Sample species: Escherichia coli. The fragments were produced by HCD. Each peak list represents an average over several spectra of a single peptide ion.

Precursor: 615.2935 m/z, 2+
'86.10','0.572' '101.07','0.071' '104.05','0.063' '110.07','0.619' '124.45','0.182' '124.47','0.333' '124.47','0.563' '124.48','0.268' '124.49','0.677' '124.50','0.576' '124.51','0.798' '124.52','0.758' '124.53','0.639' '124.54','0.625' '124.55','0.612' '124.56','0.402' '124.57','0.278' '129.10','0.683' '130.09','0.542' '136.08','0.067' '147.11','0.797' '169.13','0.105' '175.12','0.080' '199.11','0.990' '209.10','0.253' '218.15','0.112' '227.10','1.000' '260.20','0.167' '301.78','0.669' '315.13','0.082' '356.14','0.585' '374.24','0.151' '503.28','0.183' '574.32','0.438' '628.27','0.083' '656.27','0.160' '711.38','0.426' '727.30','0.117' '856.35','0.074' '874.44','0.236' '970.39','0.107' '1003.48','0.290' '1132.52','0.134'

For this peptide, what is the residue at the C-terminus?
Residue: lysine (K).

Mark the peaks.
147.11	y(1)
260.20	y(2)
374.24	y(3)
503.28	y(4)
574.32	y(5)
711.38	y(6)
874.44	y(7)
1003.48	y(8)
1132.52	y(9)
227.10	b(2)
356.14	b(3)
656.27	b(5)
727.30	b(6)
856.35	b(7)
970.39	b(8)
129.10	y(1)-H2O
130.09	y(1)-NH3
199.11	a(2)
628.27	a(5)
209.10	int. HA
315.13	int. AEN
86.10	Imm-L/I
110.07	Imm-H
136.08	Imm-Y

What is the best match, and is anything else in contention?
PEEYHAENLK
Estimated confidence: confident

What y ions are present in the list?
y1, y2, y3, y4, y5, y6, y7, y8 and y9.

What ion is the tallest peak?
That's b(2) at m/z 227.10, in other words the first 2 residues (PE), charge 1+.

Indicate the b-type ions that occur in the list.
b2, b3, b5, b6, b7 and b8.